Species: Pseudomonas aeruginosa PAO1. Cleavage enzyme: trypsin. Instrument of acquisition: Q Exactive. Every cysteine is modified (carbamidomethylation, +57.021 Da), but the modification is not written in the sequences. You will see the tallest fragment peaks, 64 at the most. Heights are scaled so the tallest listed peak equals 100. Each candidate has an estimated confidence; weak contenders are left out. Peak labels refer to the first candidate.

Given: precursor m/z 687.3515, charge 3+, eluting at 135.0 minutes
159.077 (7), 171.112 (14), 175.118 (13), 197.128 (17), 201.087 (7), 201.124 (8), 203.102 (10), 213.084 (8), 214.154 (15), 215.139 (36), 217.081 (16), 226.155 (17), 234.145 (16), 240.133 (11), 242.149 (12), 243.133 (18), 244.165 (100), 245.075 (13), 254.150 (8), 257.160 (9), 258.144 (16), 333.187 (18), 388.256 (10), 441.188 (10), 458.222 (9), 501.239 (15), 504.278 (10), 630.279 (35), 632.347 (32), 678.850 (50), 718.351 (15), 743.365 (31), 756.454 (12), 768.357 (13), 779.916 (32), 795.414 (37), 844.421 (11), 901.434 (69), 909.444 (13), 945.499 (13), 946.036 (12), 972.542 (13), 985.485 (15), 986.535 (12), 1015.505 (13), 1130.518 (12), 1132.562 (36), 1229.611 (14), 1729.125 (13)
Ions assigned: 244.165 [y2 +PK], 718.351 [y6], 501.239 [b4], 630.279 [b5 +E], 743.365 [b6 +L], 844.421 [b7 +T], 901.434 [b8 +G], 1229.611 [b11 +LTN], 226.155 [y2-H2O], 458.222 [int. TNIE]
Candidate: RQTDELTGLTNIEVMDPK (90%)
Mods: none
Explained intensity: 33%
Cleavages seen: 8 of 17
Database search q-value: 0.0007
Precursor neutral mass: 2059.033 Da